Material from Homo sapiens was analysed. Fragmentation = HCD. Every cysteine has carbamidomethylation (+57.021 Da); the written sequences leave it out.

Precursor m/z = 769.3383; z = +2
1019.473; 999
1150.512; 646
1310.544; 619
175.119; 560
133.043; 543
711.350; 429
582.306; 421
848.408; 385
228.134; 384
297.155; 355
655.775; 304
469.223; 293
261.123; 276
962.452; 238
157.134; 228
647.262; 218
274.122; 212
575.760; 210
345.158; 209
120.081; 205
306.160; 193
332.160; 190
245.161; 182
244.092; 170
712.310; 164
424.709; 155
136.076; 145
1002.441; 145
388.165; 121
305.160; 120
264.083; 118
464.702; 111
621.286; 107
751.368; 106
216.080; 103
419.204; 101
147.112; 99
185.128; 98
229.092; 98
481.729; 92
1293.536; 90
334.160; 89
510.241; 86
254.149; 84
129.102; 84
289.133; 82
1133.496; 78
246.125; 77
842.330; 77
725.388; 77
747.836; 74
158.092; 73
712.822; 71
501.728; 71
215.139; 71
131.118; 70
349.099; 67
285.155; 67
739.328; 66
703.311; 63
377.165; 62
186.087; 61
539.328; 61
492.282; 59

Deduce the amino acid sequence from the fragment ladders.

Taking the precursor at m/z 769.3383 with its charge of 2+, we get a neutral mass of 1536.662 Da.

The y series is read from the C-terminus and starts from water plus a proton (19.018):
y1 175.119: +156.101 = R
y2 306.160: +131.041 = M
y3 469.223: +163.063 = Y
y4 582.306: +113.083 = L/I
y5 711.350: +129.044 = E
y6 848.408: +137.058 = H
y7 962.452: +114.044 = N
y8 1019.473: +57.021 = G
y9 1150.512: +131.039 = M
y10 1310.544: +160.032 = C(+57.02)
Delta (MH+ - last y): 227.13 = a mass that would fit A + R, or L/I + N, or Q + V

b-ion series, N-terminus onward, starting at 1.007 (a proton):
b2 228.134: +227.127 = a mass that would fit A + R, or L/I + N, or Q + V
b3 388.165: +160.031 = C(+57.02)

That gives {227.127}CMGNHELYMR; these steps do not settle the rest. I and L are not distinguished.

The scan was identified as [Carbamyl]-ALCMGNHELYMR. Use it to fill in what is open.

[Carbamyl]-AL accounts for the 227.127 gap (calc. 227.127).
The whole peptide comes to 1536.664 Da, against 1536.662 measured.

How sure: 0.99
Peak identities:
133.043: imm(C(cam))
136.076: imm(Y)
158.092: y1-NH3
175.119: y1
228.134: b2
246.125: int LC-CO
274.122: int LC
289.133: y2-NH3
306.160: y2
349.099: int CMG
388.165: b3
424.709: y6²⁺
469.223: y3
481.729: y7²⁺
501.728: y8-NH3²⁺
510.241: y8²⁺
575.760: y9²⁺
582.306: y4
647.262: y10-NH3²⁺
655.775: y10²⁺
703.311: y11-H2O²⁺
711.350: y5
848.408: y6
962.452: y7
1002.441: y8-NH3
1019.473: y8
1133.496: y9-NH3
1150.512: y9
1310.544: y10